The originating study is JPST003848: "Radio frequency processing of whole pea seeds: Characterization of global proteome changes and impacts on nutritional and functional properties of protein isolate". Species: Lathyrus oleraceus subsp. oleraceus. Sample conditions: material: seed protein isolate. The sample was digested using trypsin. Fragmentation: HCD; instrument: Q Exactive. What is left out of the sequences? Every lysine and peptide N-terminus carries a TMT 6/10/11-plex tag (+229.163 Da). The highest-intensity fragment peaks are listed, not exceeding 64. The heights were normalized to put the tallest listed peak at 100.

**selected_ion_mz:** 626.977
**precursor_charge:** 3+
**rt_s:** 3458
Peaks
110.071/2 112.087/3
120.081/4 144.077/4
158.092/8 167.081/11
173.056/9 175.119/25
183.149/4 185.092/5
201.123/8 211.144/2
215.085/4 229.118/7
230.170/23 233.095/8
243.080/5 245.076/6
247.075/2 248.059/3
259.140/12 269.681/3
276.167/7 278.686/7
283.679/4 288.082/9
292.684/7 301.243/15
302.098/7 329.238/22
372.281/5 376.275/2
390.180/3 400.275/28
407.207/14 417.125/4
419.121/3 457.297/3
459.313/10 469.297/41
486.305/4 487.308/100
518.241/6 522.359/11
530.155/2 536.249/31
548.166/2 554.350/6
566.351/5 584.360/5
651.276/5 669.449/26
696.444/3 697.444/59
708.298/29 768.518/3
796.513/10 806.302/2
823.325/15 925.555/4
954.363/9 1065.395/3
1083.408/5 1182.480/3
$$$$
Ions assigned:
112.09  R-NH3 immonium
158.09  y1-NH3
167.08  int. SP-H2O
173.06  int. DG
175.12  y1
183.15  int. PI-CO
185.09  int. SP
201.12  int. VE-CO
211.14  int. PI
215.09  int. MT-H2O
229.12  int. VE
230.17  cleaved tag
233.10  int. MT
245.08  int. DE
247.08  int. MD
259.14  y2-NH3
276.17  y2
288.08  int. DGD
301.24  a1
302.10  int. GDE
329.24  b1
372.28  a2
390.18  y3-NH3
400.28  b2
407.21  y3
417.13  int. DGDE
419.12  int. MDGD
459.31  a3
469.30  b3-H2O
487.31  b3
518.24  y4-H2O
536.25  y4
566.35  b4-H2O
584.36  b4
651.28  y5
669.45  a5
697.44  b5
708.30  y6
768.52  a6
796.51  b6
806.30  y7-NH3
823.33  y7
925.56  b7
954.36  y8
1065.40  y9-H2O
1083.41  y9
1182.48  y10
Putative peptide: VASPIVEMDGDEMTR 0.99
Backbone bonds with an ion: 14 of 14
Residues the ladder does not order: none